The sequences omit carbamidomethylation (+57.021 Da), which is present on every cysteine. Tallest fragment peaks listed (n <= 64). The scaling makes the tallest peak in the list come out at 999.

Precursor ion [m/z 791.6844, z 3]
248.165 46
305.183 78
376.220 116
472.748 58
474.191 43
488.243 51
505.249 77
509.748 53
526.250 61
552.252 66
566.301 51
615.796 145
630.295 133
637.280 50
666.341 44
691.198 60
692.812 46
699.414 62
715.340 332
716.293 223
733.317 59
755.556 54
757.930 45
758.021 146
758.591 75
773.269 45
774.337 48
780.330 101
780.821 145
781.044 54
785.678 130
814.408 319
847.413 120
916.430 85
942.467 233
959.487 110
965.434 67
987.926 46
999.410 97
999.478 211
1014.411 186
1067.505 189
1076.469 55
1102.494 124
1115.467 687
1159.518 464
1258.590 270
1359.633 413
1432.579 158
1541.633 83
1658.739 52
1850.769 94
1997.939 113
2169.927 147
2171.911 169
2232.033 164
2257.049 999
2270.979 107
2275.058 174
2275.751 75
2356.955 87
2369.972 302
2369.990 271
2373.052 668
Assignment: RQDSDLVQCGVTS(+79.97)PSSAEATGK, 0.60; RQDSDLVQCGVTSPS(+79.97)SAEATGK, 0.25; RQDSDLVQCGVTSPSS(+79.97)AEATGK, 0.10
The doubt is over which residue is modified.
Source protein: Chromobox protein homolog 8 (CBX8, Q9HC52) | Residues: 253-274
Marked peaks under the best match: y3 = 305.183 | y4 = 376.220 | y5-NH3 = 488.243 | b6 = 715.340 | y14^2 = 716.293 | y15^2 = 780.330 | prec-H2O^3 = 785.678 | b7 = 814.408 | y9 = 847.413 | y10-H3PO4 = 916.430 | b8 = 942.467 | b18^2 = 999.410 | y10 = 1014.411 | b20-H2O^2 = 1076.469 | b9 = 1102.494 | y11 = 1115.467 | b10 = 1159.518 | b11 = 1258.590 | b12 = 1359.633 | y15-H2O = 1541.633 | y16 = 1658.739 | b17-H2O = 1850.769 | b20 = 2169.927 | prec = 2373.052

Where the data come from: organism=Homo sapiens. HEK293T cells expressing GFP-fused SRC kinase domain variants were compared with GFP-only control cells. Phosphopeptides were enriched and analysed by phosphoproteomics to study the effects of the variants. The sample: strain: HEK293T; material: cell lysate; extract: TiO2 phosphopeptide enrichment; genotype: GFP only (control). Protease: trypsin.